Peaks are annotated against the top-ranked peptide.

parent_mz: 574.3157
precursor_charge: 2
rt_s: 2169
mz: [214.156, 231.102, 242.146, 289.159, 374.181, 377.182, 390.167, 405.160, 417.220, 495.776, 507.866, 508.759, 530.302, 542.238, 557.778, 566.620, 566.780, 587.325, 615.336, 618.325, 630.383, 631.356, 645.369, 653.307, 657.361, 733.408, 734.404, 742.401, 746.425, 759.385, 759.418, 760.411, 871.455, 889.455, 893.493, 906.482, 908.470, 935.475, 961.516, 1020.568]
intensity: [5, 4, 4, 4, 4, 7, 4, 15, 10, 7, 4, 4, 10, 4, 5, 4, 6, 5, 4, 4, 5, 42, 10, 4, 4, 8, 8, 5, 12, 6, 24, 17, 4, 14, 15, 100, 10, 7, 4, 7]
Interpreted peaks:
214.156 → a2
242.146 → b2
289.159 → y2
377.182 → internal-FQT
417.220 → y3
530.302 → y4
618.325 → b5
631.356 → y5
759.418 → y6
889.455 → y7-NH3
906.482 → y7
Proposed peptides:
#1 (cam)-AIFQTIQNR (0.65)
Measured neutral mass: 1146.617 Da

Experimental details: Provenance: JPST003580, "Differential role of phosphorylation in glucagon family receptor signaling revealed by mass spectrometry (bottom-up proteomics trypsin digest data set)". This one is from Homo sapiens. Digest: trypsin.